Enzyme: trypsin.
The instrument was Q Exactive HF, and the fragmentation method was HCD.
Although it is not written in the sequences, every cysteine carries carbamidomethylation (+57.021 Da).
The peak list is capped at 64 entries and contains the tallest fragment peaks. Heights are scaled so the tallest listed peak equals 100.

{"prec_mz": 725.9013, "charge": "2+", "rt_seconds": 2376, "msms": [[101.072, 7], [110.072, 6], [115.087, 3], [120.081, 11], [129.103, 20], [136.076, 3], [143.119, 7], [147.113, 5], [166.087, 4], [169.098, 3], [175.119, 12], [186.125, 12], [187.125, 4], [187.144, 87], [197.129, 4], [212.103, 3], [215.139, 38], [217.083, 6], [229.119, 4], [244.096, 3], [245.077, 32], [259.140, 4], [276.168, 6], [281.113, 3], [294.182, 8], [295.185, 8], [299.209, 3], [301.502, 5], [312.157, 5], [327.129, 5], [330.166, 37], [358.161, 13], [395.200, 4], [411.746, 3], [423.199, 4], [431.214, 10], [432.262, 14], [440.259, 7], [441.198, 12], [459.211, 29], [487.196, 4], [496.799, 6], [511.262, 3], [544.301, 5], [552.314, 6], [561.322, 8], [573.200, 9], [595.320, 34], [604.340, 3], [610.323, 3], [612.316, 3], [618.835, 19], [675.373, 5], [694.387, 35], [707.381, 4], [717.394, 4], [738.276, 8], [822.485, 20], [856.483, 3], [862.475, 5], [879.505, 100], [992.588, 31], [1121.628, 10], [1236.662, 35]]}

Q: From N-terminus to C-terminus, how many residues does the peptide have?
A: Peptide length = 13 residues.

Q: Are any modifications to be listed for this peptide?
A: No modifications to list.

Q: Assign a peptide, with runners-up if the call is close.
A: TLDEIGKVYGVTR (confident)

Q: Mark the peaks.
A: immonium Y = 136.08, y1 = 175.12, internal GK = 186.13, a2 = 187.14, b2-H2O = 197.13, b2 = 215.14, internal DE-CO = 217.08, internal LD = 229.12, internal DE = 245.08, y2-NH3 = 259.14, y2 = 276.17, internal IGK = 299.21, b3-H2O = 312.16, b3 = 330.17, internal LDE = 358.16, y7++ = 411.75, a4 = 431.21, y4 = 432.26, y8++ = 440.26, b4-H2O = 441.20, b4 = 459.21, y9++ = 496.80, y10-H2O++ = 552.31, y10++ = 561.32, y5 = 595.32, y11-NH3++ = 610.32, y11++ = 618.84, y12++ = 675.37, y6 = 694.39, p-NH3++ = 717.39, y7 = 822.49, b8 = 856.48, y8-NH3 = 862.48, y8 = 879.51, y9 = 992.59, y10 = 1121.63, y11 = 1236.66

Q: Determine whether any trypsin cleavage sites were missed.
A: 1, after K7.

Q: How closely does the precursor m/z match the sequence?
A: Theoretical m/z = 725.8986, thus error = +3.7 ppm.